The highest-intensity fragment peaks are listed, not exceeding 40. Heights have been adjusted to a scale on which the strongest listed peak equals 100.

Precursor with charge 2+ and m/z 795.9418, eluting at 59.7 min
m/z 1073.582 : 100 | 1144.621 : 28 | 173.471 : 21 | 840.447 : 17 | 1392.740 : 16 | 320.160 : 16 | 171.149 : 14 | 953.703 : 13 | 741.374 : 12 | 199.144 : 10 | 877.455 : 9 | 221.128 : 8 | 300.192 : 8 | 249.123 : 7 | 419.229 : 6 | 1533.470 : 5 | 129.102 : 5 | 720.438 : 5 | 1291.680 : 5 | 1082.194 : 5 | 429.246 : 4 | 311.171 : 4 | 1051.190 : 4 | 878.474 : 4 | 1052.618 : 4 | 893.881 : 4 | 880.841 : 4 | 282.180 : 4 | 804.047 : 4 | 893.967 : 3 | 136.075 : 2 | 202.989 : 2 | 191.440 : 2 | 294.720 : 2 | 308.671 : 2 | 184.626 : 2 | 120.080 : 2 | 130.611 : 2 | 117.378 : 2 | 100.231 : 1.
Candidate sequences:
- VVTFAPVNVTTEVKS | highly likely, 90%
Chemical formula: C72H119N17O23; Precursor mass error: +1.6 ppm; Intensity explained: 65%; Cleavages seen: 5 of 14; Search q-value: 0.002; Measured neutral mass: 1589.869 Da; Residues the ladder does not order: P6-V7, N8-S15
Annotated peaks:
m/z 1073.582 : 100 (y10) | 1144.621 : 28 (y11) | 173.471 : 21 (unknown) | 840.447 : 17 (unknown) | 1392.740 : 16 (y13) | 320.160 : 16 (int. TFA) | 171.149 : 14 (a2) | 953.703 : 13 (unknown) | 741.374 : 12 (unknown) | 199.144 : 10 (b2) | 877.455 : 9 (y8) | 221.128 : 8 (int. TF-CO) | 300.192 : 8 (b3) | 249.123 : 7 (int. TF) | 419.229 : 6 (int. VTFA) | 1533.470 : 5 (unknown) | 129.102 : 5 (unknown) | 720.438 : 5 (unknown) | 1291.680 : 5 (y12) | 1082.194 : 5 (unknown) | 429.246 : 4 (b4-H2O) | 311.171 : 4 (int. PVN) | 1051.190 : 4 (unknown) | 878.474 : 4 (unknown) | 1052.618 : 4 (unknown) | 893.881 : 4 (unknown) | 880.841 : 4 (unknown) | 282.180 : 4 (b3-H2O) | 804.047 : 4 (unknown) | 893.967 : 3 (unknown) | 136.075 : 2 (unknown) | 202.989 : 2 (unknown) | 191.440 : 2 (unknown) | 294.720 : 2 (unknown) | 308.671 : 2 (unknown) | 184.626 : 2 (unknown) | 120.080 : 2 (imm(F)) | 130.611 : 2 (unknown) | 117.378 : 2 (unknown) | 100.231 : 1 (unknown).

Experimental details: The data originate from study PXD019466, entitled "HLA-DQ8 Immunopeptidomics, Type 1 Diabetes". Sample: Homo sapiens. Sample details: material: B lymphoblastoid cells (EBV-transformed), HLA-DQ8 immunopurified peptides; extract: anti-HLA-DQ immunoaffinity, acid elution. Undigested sample; no protease applied. MS/MS acquired on Orbitrap Fusion.